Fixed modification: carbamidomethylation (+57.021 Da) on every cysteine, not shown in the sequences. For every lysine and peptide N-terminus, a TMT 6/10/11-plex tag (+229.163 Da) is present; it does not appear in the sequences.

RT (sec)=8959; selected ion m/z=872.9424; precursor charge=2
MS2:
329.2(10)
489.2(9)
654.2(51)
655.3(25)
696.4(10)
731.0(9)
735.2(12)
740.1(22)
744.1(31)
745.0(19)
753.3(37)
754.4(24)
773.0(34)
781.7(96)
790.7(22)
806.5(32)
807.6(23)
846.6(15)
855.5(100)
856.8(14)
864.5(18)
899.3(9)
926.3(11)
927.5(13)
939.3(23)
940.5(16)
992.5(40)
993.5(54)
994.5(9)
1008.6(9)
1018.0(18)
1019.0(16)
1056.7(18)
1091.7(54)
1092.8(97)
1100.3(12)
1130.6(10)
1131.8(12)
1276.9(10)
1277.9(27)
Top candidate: VLNSYWVGQDSTF
P(correct): 90%
Runners-up: none
Chemical formula: C78[13C]4H118N17[15N]O24 | Intensity explained: 29% | Cleavages seen: 4 of 12 | Protein match: Ribosomal protein L15 (PAPYR_7334, A0ABQ8UDB3) | Residues: 113-125 | Specificity: one end was not made by the enzyme
Peaks accounted for: y6 = 654.2 | y7 = 753.3 | y8 = 939.3 | b1 = 329.2 | b5 = 806.5 | b6 = 992.5 | b7 = 1091.7 | y7-H2O = 735.2 | b8-H2O = 1130.6 | y6+i = 655.3 | y8+i = 940.5

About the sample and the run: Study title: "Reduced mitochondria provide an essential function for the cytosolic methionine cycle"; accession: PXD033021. The sample derives from Paratrimastix pyriformis. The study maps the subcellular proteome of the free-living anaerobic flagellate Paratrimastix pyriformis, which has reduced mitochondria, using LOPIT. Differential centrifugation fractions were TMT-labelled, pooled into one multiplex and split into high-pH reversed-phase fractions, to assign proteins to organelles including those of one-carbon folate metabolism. Sample details: material: cells; tmt channels: differential centrifugation subcellular fractions (LOPIT). The protease here was trypsin. The instrument in this experiment was Orbitrap Fusion; ions were fragmented by CID. MS2 resolution: low (0.5 m/z tolerance).